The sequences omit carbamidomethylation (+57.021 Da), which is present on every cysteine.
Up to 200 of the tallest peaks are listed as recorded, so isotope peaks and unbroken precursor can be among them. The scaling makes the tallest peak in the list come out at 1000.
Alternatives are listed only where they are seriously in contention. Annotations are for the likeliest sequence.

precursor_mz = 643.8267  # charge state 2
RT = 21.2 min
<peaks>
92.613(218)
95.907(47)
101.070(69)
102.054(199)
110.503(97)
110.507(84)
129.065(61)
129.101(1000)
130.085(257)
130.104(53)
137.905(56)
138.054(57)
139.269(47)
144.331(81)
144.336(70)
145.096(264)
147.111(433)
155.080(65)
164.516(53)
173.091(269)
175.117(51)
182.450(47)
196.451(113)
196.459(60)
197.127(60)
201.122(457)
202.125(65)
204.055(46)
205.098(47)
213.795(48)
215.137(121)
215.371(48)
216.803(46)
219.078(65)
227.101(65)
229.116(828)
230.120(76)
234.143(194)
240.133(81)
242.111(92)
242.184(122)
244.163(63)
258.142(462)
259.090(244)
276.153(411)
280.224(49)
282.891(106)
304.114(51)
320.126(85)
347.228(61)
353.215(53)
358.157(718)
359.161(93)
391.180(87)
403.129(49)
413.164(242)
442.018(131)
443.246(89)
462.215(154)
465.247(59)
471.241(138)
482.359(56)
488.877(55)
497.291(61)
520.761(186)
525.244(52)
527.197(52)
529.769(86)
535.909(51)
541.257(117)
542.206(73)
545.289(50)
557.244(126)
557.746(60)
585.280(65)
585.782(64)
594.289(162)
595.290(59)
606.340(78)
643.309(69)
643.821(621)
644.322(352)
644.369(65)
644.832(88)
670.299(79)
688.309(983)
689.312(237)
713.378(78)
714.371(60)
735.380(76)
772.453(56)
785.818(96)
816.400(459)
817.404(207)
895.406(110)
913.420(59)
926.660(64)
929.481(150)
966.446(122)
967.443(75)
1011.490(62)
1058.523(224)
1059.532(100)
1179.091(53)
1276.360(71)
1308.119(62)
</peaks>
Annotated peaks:
147.111 y1+ +K
276.153 y2+ +E
391.180 y3+ +D
462.215 y4+ +A
688.309 y6+ +PE
816.400 y7+ +K
929.481 y8+ +I
465.247 y8++
1058.523 y9+ +E
529.769 y9++
594.289 y10++ +E
229.116 b2+ +VE
358.157 b3+ +E
471.241 b4+ +I
1011.490 b9+
129.101 y1-H2O+
130.085 y1-NH3+
258.142 y2-H2O+
670.299 y6-H2O+
520.761 y9-H2O++
585.280 y10-H2O++
201.122 a2+
443.246 a4+
643.821 prec++
227.101 int. PE
242.184 int. IK
259.090 int. EE
413.164 int. PEAD
542.206 int. PEADE
102.054 imm(E)
130.104 y1-H2O+ isotope
202.125 a2+ isotope
230.120 b2+ isotope
359.161 b3+ isotope
585.782 y10-H2O++ isotope
644.322 prec++ isotope
689.312 y6+ isotope
817.404 y7+ isotope
1059.532 y9+ isotope
Best candidate: VEEIKPEADEK (99%)
Precursor mass error: -1.0 ppm
Bond coverage: 9 of 10
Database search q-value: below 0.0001
Protein's organism: Sparus aurata
Precursor neutral mass: 1285.639 Da
Order not fixed by the main ion series: P6-E7

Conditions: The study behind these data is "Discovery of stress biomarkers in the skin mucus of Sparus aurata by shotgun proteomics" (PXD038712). Material from Sparus aurata was analysed. Experimental condition: material: skin mucus; treatment: hypoxia. The peptides result from digestion with trypsin. Instrument for these spectra: Q Exactive.